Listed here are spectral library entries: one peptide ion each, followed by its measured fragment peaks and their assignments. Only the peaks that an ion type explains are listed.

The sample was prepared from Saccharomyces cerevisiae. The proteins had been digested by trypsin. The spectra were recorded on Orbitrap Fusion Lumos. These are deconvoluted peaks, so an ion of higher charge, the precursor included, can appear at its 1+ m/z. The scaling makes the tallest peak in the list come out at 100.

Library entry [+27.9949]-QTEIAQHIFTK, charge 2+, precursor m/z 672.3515
1. 213.087 : 10 [TE-H2O internal]
2. 223.155 : 4 [HI-CO internal]
3. 230.114 : 11 [a2]
4. 230.150 : 5 [y2-H2O]
5. 231.098 : 9 [TE internal]
6. 240.098 : 42 [b2-H2O]
7. 241.082 : 5 [b2-NH3]
8. 248.161 : 24 [y2]
9. 251.150 : 7 [HI internal]
10. 258.109 : 34 [b2]
11. 337.162 : 16 [AQH internal]
12. 369.141 : 63 [b3-H2O]
13. 370.125 : 4 [b3-NH3]
14. 379.209 : 7 [QHI internal]
15. 387.152 : 42 [b3]
16. 395.230 : 36 [y3]
17. 422.738 : 5 [y7^2+]
18. 450.247 : 24 [IAQH internal]
19. 482.225 : 5 [b4-H2O]
20. 500.236 : 17 [b4]
21. 508.314 : 18 [y4]
22. 553.265 : 4 [b5-H2O]
23. 571.273 : 8 [b5]
24. 645.373 : 35 [y5]
25. 755.421 : 7 [y6-H2O]
26. 756.406 : 12 [y6-NH3]
27. 773.431 : 21 [y6]
28. 808.395 : 5 [a7]
29. 818.382 : 4 [b7-H2O]
30. 826.457 : 5 [y7-H2O]
31. 827.442 : 4 [y7-NH3]
32. 836.391 : 21 [b7]
33. 844.469 : 100 [y7]
34. 949.473 : 17 [b8]
35. 957.552 : 65 [y8]
36. 1068.584 : 6 [y9-H2O]
37. 1086.595 : 28 [y9]
38. 1096.543 : 13 [b9]
39. 1179.582 : 5 [b10-H2O]
40. 1187.643 : 8 [y10]
Probability: 0.90

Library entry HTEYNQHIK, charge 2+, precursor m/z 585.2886
1. 239.114 : 11 [b2]
2. 260.197 : 12 [y2]
3. 446.689 : 9 [b7-H2O^2+]
4. 455.694 : 19 [b7^2+]
5. 503.231 : 6 [b8-H2O^2+]
6. 512.237 : 7 [b8^2+]
7. 755.312 : 7 [b6-H2O]
8. 773.322 : 22 [b6]
9. 802.423 : 12 [y6]
10. 910.383 : 8 [b7]
11. 931.465 : 24 [y7]
12. 1006.437 : 6 [b8-NH3]
13. 1032.514 : 43 [y8]
14. 1169.573 : 100 [p]
Probability: 0.99

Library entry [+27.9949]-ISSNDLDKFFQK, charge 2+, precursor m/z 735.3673
1. 201.124 : 9 [a2]
2. 211.107 : 10 [b2-H2O]
3. 229.118 : 16 [b2]
4. 257.161 : 8 [y2-H2O]
5. 258.145 : 17 [y2-NH3]
6. 275.172 : 11 [y2]
7. 298.139 : 13 [b3-H2O]
8. 422.241 : 18 [y3]
9. 527.209 : 10 [b5-H2O]
10. 545.221 : 11 [b5]
11. 569.310 : 12 [y4]
12. 697.405 : 18 [y5]
13. 812.431 : 10 [y6]
14. 813.433 : 10 [y6 13C]
15. 925.514 : 27 [y7]
16. 1040.544 : 12 [y8]
17. 1048.495 : 19 [b9]
18. 1137.561 : 8 [y9-NH3]
19. 1154.591 : 24 [y9]
20. 1195.565 : 18 [b10]
21. 1241.621 : 23 [y10]
22. 1328.649 : 12 [y11]
23. 1469.729 : 100 [p]
Probability: 0.85

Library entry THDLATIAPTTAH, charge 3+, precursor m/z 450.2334
1. 181.097 : 3 [PT-H2O internal]
2. 187.144 : 3 [TI-CO internal]
3. 199.108 : 3 [PT internal]
4. 209.103 : 2 [y2-H2O]
5. 215.140 : 2 [TI internal]
6. 227.114 : 17 [y2]
7. 239.114 : 18 [b2]
8. 253.093 : 6 [HD internal]
9. 299.154 : 3 [y6^2+]
10. 300.156 : 7 [DLA internal]
11. 310.152 : 2 [y3-H2O]
12. 311.153 : 3 [b6-H2O^2+]
13. 328.162 : 17 [y3]
14. 336.131 : 2 [b3-H2O]
15. 354.141 : 23 [b3]
16. 366.176 : 4 [HDL internal]
17. 371.194 : 13 [APTT internal]
18. 411.199 : 5 [y4-H2O]
19. 429.210 : 26 [y4]
20. 437.216 : 4 [HDLA internal]
21. 439.231 : 5 [a4]
22. 467.225 : 17 [b4]
23. 508.252 : 10 [y5-H2O]
24. 510.268 : 4 [a5]
25. 520.252 : 5 [b5-H2O]
26. 526.263 : 100 [y5]
27. 538.263 : 25 [b5]
28. 579.291 : 2 [y6-H2O]
29. 597.300 : 15 [y6]
30. 611.315 : 5 [a6]
31. 621.300 : 68 [b6-H2O]
32. 639.311 : 48 [b6]
33. 724.400 : 2 [a7]
34. 734.384 : 20 [b7-H2O]
35. 752.395 : 10 [b7]
Probability: 0.99